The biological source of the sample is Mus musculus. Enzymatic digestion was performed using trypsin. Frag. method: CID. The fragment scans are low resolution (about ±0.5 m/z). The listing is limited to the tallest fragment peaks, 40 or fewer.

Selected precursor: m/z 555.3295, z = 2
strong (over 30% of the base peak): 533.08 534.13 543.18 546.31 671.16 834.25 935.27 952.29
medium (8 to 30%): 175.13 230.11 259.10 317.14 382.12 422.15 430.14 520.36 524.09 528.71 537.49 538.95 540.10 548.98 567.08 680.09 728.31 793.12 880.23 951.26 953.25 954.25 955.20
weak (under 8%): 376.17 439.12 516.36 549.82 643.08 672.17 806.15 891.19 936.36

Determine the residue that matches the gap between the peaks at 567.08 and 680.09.
Difference 113.01, in line with leucine or isoleucine (L/I) (residue mass 113.08).

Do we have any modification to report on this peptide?
Yes, it is modified: a TMT 6/10/11-plex tag on the N-terminus.

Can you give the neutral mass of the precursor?
The calculation (m/z − 1.00728) × 2 returns 1108.644 Da.

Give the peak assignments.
{"175.13": "y1", "439.12": "y3", "567.08": "y4", "680.09": "y5", "793.12": "y6", "317.14": "b1", "430.14": "b2", "543.18": "b3", "671.16": "b4", "834.25": "b5", "935.27": "b6", "548.98": "y4-H2O", "643.08": "a4", "806.15": "a5", "546.31": "p-H2O²⁺", "672.17": "b4 M+1", "936.36": "b6 M+1"}

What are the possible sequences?
(+229.16)-SLLQYTR (near certain, 99%)

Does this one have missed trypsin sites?
No, none.

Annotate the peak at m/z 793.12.
m/z 793.12 is y6: the last 6 residues (LLQYTR), charge 1+.

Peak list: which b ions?
b1, b2, b3, b4, b5 and b6.

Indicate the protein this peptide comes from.
Choline kinase alpha (Chka, O54804), residues 287 to 293.